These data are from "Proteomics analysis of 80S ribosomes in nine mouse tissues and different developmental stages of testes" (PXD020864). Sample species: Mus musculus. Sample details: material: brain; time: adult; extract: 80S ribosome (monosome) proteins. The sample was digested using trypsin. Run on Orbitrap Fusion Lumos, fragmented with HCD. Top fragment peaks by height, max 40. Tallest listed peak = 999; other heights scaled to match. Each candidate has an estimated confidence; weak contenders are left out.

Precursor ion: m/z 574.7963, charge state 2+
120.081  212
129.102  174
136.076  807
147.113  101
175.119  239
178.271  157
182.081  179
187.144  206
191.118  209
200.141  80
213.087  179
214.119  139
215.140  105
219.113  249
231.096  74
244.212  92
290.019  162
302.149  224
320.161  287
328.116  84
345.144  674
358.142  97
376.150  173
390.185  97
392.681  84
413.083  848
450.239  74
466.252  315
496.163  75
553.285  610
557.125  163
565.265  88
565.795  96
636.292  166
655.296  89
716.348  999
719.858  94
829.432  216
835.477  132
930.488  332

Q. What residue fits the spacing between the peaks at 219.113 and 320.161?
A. The separation is 101.048, consistent with threonine (T) at residue mass 101.048.

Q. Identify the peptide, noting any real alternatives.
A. FATLYSPGHR [99%]

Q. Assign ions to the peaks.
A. {"716.348": "y6", "136.076": "imm(Y)", "553.285": "y5", "930.488": "y8", "466.252": "y4", "320.161": "b3", "219.113": "b2", "175.119": "y1", "302.149": "b3-H2O", "829.432": "y7", "120.081": "imm(F)", "191.118": "a2", "187.144": "TL-CO internal", "215.140": "TL internal", "565.795": "parent-H2O 2+"}

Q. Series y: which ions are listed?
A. y1, y4, y5, y6, y7 and y8.

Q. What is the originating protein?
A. Endonuclease domain-containing 1 protein (Endod1, Q8C522), residues 65 to 74.